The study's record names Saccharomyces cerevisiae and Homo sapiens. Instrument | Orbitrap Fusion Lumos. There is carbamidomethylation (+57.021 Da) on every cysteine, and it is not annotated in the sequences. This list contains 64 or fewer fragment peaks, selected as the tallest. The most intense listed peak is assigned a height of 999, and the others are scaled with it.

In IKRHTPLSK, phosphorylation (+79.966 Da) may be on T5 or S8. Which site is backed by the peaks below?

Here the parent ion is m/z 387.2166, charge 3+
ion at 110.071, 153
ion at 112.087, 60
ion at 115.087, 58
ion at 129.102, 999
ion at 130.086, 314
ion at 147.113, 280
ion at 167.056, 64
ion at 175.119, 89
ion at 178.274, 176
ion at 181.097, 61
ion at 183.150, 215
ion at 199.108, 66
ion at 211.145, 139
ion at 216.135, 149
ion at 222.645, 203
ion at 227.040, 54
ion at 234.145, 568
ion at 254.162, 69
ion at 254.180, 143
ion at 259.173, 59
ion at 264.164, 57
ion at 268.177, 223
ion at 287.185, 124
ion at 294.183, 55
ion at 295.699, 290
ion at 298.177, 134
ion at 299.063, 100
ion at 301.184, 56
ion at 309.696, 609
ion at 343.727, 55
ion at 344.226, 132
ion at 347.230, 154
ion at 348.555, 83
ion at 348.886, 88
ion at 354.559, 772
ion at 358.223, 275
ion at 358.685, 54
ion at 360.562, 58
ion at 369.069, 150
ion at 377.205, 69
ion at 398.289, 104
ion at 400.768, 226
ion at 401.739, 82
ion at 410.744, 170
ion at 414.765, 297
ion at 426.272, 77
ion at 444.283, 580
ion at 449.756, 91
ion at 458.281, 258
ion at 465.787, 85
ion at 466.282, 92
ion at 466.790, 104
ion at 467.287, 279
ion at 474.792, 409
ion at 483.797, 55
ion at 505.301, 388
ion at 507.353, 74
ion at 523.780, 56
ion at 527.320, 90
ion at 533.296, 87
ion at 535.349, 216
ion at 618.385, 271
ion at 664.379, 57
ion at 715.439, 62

The site turns out to be T5: IKRHT[Phospho]PLSK. Localization to T5 is in line with y4²⁺ at 222.645, y2 at 234.145 and y4 at 444.283; localization to S8 is not.

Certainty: 99%
Peak identities: 147.113 [y1], 234.145 [y2], 347.230 [y3], 444.283 [y4], 222.645 [y4²⁺], 523.780 [y8²⁺], 398.289 [b3], 535.349 [b4], 268.177 [b4²⁺], 358.685 [b5²⁺], 129.102 [y1-H2O], 130.086 [y1-NH3], 216.135 [y2-H2O], 426.272 [y4-H2O], 527.320 [y5-H3PO4], 264.164 [y5-H3PO4²⁺], 664.379 [y6-H3PO4], 410.744 [y7-H3PO4²⁺], 474.792 [y8-H3PO4²⁺], 259.173 [b4-H2O²⁺], 618.385 [b5-H3PO4], 309.696 [b5-H3PO4²⁺], 715.439 [b6-H3PO4], 358.223 [b6-H3PO4²⁺], 414.765 [b7-H3PO4²⁺], 458.281 [b8-H3PO4²⁺], 507.353 [a4], 354.559 [precursor-H3PO4³⁺], 183.150 [int. PL-CO], 211.145 [int. PL], 298.177 [int. PLS], 110.071 [imm H], 112.087 [imm R-NH3]